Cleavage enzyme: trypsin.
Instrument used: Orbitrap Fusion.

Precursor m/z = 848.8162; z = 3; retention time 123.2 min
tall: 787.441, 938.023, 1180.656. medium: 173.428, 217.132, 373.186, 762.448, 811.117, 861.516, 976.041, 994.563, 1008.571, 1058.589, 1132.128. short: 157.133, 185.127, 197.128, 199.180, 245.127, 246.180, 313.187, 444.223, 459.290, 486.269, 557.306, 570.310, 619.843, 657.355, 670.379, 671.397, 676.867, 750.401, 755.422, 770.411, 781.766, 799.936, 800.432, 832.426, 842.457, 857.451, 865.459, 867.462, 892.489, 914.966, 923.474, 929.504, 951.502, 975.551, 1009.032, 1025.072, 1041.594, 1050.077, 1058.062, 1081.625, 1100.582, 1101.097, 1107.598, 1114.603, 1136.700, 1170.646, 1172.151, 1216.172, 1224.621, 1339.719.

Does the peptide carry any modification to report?
No modifications to list.

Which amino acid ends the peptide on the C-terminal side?
K = lysine.

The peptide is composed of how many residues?
22 residues.

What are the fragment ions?
157.133 [a2], 185.127 [b2], 246.180 [y2], 313.187 [VNV internal], 373.186 [PFQ internal], 444.223 [APFQ internal], 459.290 [y4], 486.269 [PFQL internal], 557.306 [b5], 762.448 [y7], 787.441 [y20+++], 811.117 [y21+++], 842.457 [b14++], 861.516 [y8], 929.504 [y16-NH3++], 938.023 [y16++], 994.563 [y17++], 1050.077 [y18-NH3++], 1058.589 [y18++], 1132.128 [y19++], 1172.151 [y20-NH3++], 1180.656 [y20++], 1216.172 [y21++]

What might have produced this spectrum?
IAPFQLPIRENEKFVGFVNVVK
Posterior probability: 99%